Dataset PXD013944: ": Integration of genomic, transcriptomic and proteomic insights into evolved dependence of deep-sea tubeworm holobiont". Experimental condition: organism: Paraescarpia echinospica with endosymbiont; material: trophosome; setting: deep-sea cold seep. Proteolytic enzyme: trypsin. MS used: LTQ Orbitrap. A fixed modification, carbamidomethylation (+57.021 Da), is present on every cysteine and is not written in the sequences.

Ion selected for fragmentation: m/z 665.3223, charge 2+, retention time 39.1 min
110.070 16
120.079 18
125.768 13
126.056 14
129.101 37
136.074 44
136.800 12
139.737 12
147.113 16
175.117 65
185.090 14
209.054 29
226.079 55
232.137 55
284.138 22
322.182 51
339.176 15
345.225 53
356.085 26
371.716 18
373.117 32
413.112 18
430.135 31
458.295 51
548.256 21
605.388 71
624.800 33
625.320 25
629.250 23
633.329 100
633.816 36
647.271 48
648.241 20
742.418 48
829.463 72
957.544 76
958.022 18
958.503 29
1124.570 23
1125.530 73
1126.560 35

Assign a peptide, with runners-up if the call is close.
* (-17.03)-QNM(+15.99)GASHFIIGR (confident)

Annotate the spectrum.
175.117 [y1], 232.137 [y2], 345.225 [y3], 605.388 [y5], 742.418 [y6], 371.716 [y6 2+], 829.463 [y7], 957.544 [y9], 226.079 [b2], 373.117 [b3], 430.135 [b4], 209.054 [b2-NH3], 356.085 [b3-NH3], 413.112 [b4-NH3], 110.070 [immonium H], 120.079 [immonium F]

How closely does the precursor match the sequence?
Using the theoretical m/z of 665.3221, one obtains an error of +0.4 ppm.

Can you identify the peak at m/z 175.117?
m/z 175.117 is assigned as y1, that is, the last residue (R), charge 1+.